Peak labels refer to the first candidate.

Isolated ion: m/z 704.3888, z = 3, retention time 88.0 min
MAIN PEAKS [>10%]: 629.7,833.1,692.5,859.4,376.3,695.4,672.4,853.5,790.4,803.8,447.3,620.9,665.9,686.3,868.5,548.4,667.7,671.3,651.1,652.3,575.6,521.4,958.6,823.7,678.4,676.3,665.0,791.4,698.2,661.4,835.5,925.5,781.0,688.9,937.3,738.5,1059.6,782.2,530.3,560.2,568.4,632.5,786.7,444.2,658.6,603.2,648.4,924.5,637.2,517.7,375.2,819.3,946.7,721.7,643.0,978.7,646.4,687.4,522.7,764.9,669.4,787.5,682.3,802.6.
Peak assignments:
m/z 376.3: y1
m/z 447.3: y2
m/z 521.4: b8-H2O(2+)
m/z 530.3: b8(2+) or y3-H2O
m/z 548.4: y3
m/z 620.9: b10-H2O(2+)
m/z 629.7: b10(2+)
m/z 648.4: a4
m/z 661.4: y10(2+)
m/z 676.3: b4
m/z 678.4: b11-H2O(2+)
m/z 738.5: y4
m/z 790.4: b5
m/z 791.4: b5 iso1
m/z 833.1: b13(2+)
m/z 835.5: y5-H2O
m/z 853.5: y5
m/z 868.5: b14(2+)
m/z 924.5: y6
m/z 958.6: b7
m/z 1059.6: b8
ID: (tmt)-AVIYNPATQADW(kyn)TAK(tmt)
ID confidence: highly likely
Mods: a TMT 6/10/11-plex tag on the N-terminus, oxidation to kynurenine on W12 and a TMT 6/10/11-plex tag on K15
Formula: C90[13C]8H153N21[15N]2O28
Cleavages seen: 10 of 14
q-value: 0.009
Protein match: Myosin-10 (MYH10, P35580)
Position in protein: 19-33
Taxon: Homo sapiens
Observed mass: 2110.145 Da

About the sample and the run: Sample from Homo sapiens. Proteolytic enzyme: trypsin. Fragmentation: CID; instrument: Orbitrap Fusion Lumos. The fragment scans are low resolution (about ±0.5 m/z).